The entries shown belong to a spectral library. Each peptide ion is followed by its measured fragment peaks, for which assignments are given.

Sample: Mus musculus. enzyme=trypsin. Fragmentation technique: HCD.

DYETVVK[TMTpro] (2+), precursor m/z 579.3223
-----
  136.076 / 8 = imm. Y
  154.097 / 4
  167.082 / 1
  171.149 / 1
  173.128 / 5 = int TV-CO
  175.119 / 1
  182.092 / 2
  185.092 / 1
  195.076 / 4
  201.123 / 3 = int TV
  203.102 / 1 = int ET-CO
  213.087 / 11 = int ET-H2O
  230.170 / 3
  231.098 / 3 = int ET
  232.177 / 1
  233.092 / 2
  233.180 / 2
  251.102 / 52 = a2
  261.087 / 1 = b2-H2O
  265.118 / 2 = int YE-CO
  266.149 / 2
  279.097 / 28 = b2
  293.113 / 3 = int YE
  294.145 / 2
  305.214 / 2 = tag ion
  312.155 / 3 = int ETV-H2O
  330.165 / 1 = int ETV
  333.144 / 2
  376.150 / 4
  388.288 / 2
  390.130 / 2 = b3-H2O
  404.144 / 1
  408.140 / 11 = b3
  422.155 / 1
  450.316 / 1
  451.320 / 54 = y1
  462.187 / 2
  463.183 / 1
  465.162 / 1
  473.166 / 3
  491.177 / 32 = b4-H2O
  509.187 / 9 = b4
  545.223 / 2
  546.314 / 1
  549.384 / 1
  550.388 / 100 = y2
  561.368 / 1
  562.249 / 3
  562.352 / 3
  563.235 / 1
  590.245 / 11 = b5-H2O
  608.255 / 2 = b5
  649.456 / 22 = y3
  750.504 / 22 = y4
  861.535 / 2 = y5-H2O
  879.547 / 3 = y5
  976.547 / 7
-----
Conf.: 98%

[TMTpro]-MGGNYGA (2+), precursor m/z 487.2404
-----
  120.081 / 2
  136.076 / 100 = imm. Y
  147.076 / 15 = y2
  148.075 / 1
  154.097 / 2
  166.086 / 2
  175.119 / 1
  181.133 / 5
  193.097 / 2 = int YG-CO
  201.087 / 1
  221.092 / 4 = int YG
  229.093 / 2 = int GGN
  230.170 / 1
  233.092 / 3
  250.118 / 2
  252.170 / 2
  267.664 / 6
  275.652 / 2
  280.129 / 1
  280.166 / 3
  290.113 / 3
  305.214 / 2 = tag ion
  309.182 / 3
  310.139 / 3 = y3
  310.164 / 1
  323.181 / 2
  326.685 / 1
  329.149 / 1
  347.135 / 5
  347.674 / 1
  382.201 / 2
  390.714 / 1
  391.694 / 1
  404.713 / 1
  408.260 / 1 = a1
  414.205 / 2
  434.257 / 2
  436.255 / 16 = b1
  451.284 / 2
  451.320 / 5
  464.775 / 1
  469.721 / 1
  478.231 / 3 = p-H2O 2+
  478.727 / 3 = p-NH3 2+
  493.276 / 10 = b2
  534.321 / 2
  550.298 / 14 = b3
  564.403 / 1
  567.326 / 2
  617.357 / 2
  623.368 / 2
  636.346 / 11 = a4
  645.353 / 7
  664.340 / 93 = b4
  665.331 / 1
  693.338 / 1
  694.342 / 2
  694.406 / 5
  755.409 / 1
  792.534 / 1
  799.409 / 8 = a5
  827.404 / 7 = b5
  867.396 / 2 = b6-NH3
  884.425 / 2 = b6
-----
Conf.: 98%

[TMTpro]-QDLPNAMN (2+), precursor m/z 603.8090
-----
  136.075 / 2
  167.081 / 4
  171.076 / 2
  175.090 / 3
  184.108 / 6
  187.108 / 46
  189.087 / 2
  203.085 / 2
  209.092 / 2
  210.160 / 2
  212.103 / 43
  230.113 / 3
  230.170 / 2
  238.118 / 2
  247.075 / 3 = y2-NH3
  253.121 / 2
  264.101 / 10 = y2
  283.140 / 19 = int PNA
  297.156 / 2
  305.214 / 4 = tag ion
  321.156 / 3
  321.209 / 24
  331.195 / 2
  334.107 / 4
  379.722 / 2
  388.287 / 2
  414.180 / 2 = int PNAM
  420.241 / 3
  433.273 / 5 = b1
  436.744 / 4
  451.320 / 9
  472.262 / 25
  491.279 / 9
  529.208 / 3 = y5-NH3
  546.234 / 5 = y5
  548.300 / 43 = b2
  548.334 / 2
  565.363 / 12
  576.366 / 2
  633.389 / 6 = a3
  661.384 / 100 = b3
  678.452 / 2
  703.431 / 10
  704.434 / 13
  772.453 / 2
  773.459 / 4
  790.461 / 3
  791.467 / 5
  844.485 / 3 = a5
  856.494 / 2
  872.479 / 18 = b5
  873.503 / 3
  874.504 / 6
  886.537 / 12
  891.516 / 2
  892.515 / 3
  909.540 / 4
  915.521 / 6 = a6
  943.516 / 30 = b6
  992.580 / 3
  1001.557 / 2
  1002.562 / 6
  1020.572 / 11
  1074.557 / 3 = b7
-----
Conf.: 99%

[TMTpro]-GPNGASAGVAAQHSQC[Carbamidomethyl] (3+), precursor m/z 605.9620
-----
  159.076 / 12 = int AS
  162.022 / 8
  179.048 / 55 = y1
  198.087 / 8 = int SQ-H2O
  216.098 / 24 = int SQ
  225.098 / 14 = int HS
  230.170 / 18
  287.170 / 26
  305.215 / 12 = tag ion
  315.680 / 55
  323.225 / 10
  328.688 / 12
  337.162 / 10 = int AQH
  351.198 / 14
  353.157 / 10 = int QHS
  362.236 / 47 = b1
  376.704 / 38
  377.196 / 19
  385.709 / 38
  386.204 / 15
  394.715 / 22
  407.230 / 16
  408.199 / 11 = int AAQH
  416.238 / 32
  420.242 / 16
  420.261 / 9
  421.228 / 44
  449.740 / 10
  458.744 / 39
  495.231 / 16
  513.188 / 10 = y4-H2O
  531.198 / 42 = y4
  573.333 / 27 = b3
  623.288 / 9
  630.353 / 92 = b4
  641.247 / 18 = y5-H2O
  642.231 / 11 = y5-NH3
  659.256 / 15 = y5
  673.396 / 10 = a5
  692.313 / 9
  701.390 / 70 = b5
  730.292 / 49 = y6
  770.411 / 57 = b6-H2O
  779.381 / 11
  783.321 / 12 = y7-H2O
  784.306 / 14 = y7-NH3
  788.422 / 29 = b6
  791.456 / 29
  801.330 / 100 = y7
  827.898 / 21
  829.400 / 16
  830.403 / 95
  859.458 / 13 = b7
  900.397 / 26 = y8
  916.480 / 81 = b8
  957.420 / 72 = y9
  1028.455 / 12 = y10
  1049.564 / 13
  1050.568 / 15
  1054.578 / 13
  1115.488 / 14 = y11
  1503.680 / 20
  1505.684 / 12
  1531.673 / 9
-----
Conf.: 99%